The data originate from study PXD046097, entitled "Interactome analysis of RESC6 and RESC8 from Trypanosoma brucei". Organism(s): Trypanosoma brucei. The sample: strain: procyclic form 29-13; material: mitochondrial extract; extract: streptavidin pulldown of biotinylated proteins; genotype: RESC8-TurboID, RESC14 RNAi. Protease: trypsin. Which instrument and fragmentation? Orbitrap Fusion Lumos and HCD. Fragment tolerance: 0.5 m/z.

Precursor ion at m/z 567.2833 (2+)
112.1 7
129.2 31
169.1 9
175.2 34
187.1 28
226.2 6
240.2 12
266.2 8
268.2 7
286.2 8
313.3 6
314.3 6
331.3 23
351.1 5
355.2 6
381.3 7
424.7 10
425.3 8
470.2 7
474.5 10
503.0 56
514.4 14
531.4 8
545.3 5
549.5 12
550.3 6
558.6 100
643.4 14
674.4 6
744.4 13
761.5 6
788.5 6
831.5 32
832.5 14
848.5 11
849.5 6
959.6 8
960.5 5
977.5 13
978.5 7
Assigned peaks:
y1 +R: 175.2
y2 +R: 331.3
y4 +AE: 531.4
y6 +TE: 761.5
y6++: 381.3
y7 +S: 848.5
y7++: 424.7
y8++ +V: 474.5
y9++ +G: 503.0
b2 +EG: 187.1
b3 +V: 286.2
b7: 674.4
b9 +ER: 959.6
y2-H2O: 313.3
y4-NH3: 514.4
y5-NH3: 643.4
y6-NH3: 744.4
y7-NH3: 831.5
b2-H2O: 169.1
b3-H2O: 268.2
b4-H2O: 355.2
precursor-H2O++: 558.6
y7-NH3 isotope: 832.5
y7 isotope: 849.5
b9 isotope: 960.5
Assignment: EGVSTEAERR (99%)
Mods: none
Calculated mass: 1132.5473 Da
Error: +4.2 ppm
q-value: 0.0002
Organism: Trypanosoma brucei
Precursor neutral mass: 1132.552 Da
Order taken from the database: T5-E6